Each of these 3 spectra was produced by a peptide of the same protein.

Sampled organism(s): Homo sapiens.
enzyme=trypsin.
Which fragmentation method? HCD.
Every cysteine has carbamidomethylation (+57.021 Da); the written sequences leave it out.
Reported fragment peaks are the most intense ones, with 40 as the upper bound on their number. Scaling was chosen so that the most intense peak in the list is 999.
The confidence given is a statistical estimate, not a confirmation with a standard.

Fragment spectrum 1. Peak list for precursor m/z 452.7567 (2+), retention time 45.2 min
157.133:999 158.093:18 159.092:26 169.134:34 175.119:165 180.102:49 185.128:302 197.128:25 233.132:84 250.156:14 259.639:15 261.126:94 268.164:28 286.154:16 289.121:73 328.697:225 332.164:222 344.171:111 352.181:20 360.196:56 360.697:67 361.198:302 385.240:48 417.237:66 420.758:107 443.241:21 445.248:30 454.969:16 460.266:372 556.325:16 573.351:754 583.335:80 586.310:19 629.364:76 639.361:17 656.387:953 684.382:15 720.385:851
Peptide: AIM[+15.9949]LVWR - 0.99
Assignments:
- 157.133: a(2)
- 656.387: y(5)-CH4SO
- 720.385: y(5)
- 573.351: y(4)
- 460.266: y(3)
- 185.128: b(2)
- 361.198: y(2)
- 328.697: y(5)-CH4SO++
- 332.164: b(3)
- 175.119: y(1)
- 344.171: y(2)-NH3
- 420.758: precursor-CH4SO++
- 261.126: IM[+15.9949] internal
- 233.132: IM[+15.9949]-CO internal
- 360.697: y(5)++
- 417.237: y(6)++
- 360.196: M[+15.9949]LV internal
- 385.240: y(6)-CH4SO++
- 445.248: b(4)
- 268.164: b(3)-CH4SO
- 159.092: imm W
- 443.241: y(3)-NH3
- 352.181: y(5)-NH3++
- 158.093: y(1)-NH3
- 286.154: VW internal
- 556.325: y(4)-NH3

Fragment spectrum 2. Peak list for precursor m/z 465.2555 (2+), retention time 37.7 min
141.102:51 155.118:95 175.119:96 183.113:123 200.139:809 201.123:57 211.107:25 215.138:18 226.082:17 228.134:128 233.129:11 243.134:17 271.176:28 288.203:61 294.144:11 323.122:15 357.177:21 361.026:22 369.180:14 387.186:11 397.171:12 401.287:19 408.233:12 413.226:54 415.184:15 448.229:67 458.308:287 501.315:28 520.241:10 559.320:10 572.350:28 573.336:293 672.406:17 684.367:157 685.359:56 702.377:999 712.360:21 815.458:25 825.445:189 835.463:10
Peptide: NIEN[+0.9840]GLIR - 0.99
Assignments:
- 702.377: y(6)
- 200.139: a(2)
- 573.336: y(5)
- 458.308: y(4)
- 684.367: y(6)-H2O
- 228.134: b(2)
- 175.119: y(1)
- 288.203: y(2)
- 271.176: y(2)-NH3
- 211.107: b(2)-NH3
- 815.458: y(7)
- 357.177: b(3)
- 401.287: y(3)
- 215.138: IE-CO internal
- 243.134: IE internal
- 415.184: IEN[+0.9840]G internal
- 408.233: y(7)++

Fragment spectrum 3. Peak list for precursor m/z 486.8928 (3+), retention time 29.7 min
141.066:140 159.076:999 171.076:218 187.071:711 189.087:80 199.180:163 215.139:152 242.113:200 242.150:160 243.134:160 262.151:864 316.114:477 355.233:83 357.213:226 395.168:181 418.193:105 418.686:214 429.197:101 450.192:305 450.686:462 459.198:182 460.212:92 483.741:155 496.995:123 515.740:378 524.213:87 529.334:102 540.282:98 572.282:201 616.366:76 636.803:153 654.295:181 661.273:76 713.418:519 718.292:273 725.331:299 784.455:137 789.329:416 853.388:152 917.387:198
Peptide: DAELIQAGHM[+15.9949]DSR - 0.99
Assignments:
- 159.076: a(2)
- 262.151: y(2)
- 187.071: b(2)
- 316.114: b(3)
- 450.686: y(8)-NH3++
- 789.329: y(7)
- 515.740: y(9)++
- 450.192: y(8)-H2O++
- 725.331: y(7)-CH4SO
- 718.292: y(6)
- 572.282: y(10)++
- 917.387: y(8)
- 459.198: y(8)++
- 395.168: y(7)++
- 654.295: y(6)-CH4SO
- 243.134: EL internal
- 242.150: IQ internal
- 483.741: y(9)-CH4SO++
- 636.803: y(11)++
- 215.139: EL-CO internal
- 853.388: y(8)-CH4SO
- 429.197: b(4)
- 540.282: y(10)-CH4SO++
- 460.212: y(4)-CH4SO
- 524.213: y(4)
- 355.233: LIQ internal
- 661.273: y(5)

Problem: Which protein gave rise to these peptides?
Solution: Bromodomain-containing protein 8 (BRD8, Q9H0E9).

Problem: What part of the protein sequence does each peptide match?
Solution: DAELIQAGHMDSR (125-137), AIMLVWR (715-721), NIENGLIR (760-767).

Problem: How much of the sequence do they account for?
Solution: 2% (28 of 1235 residues).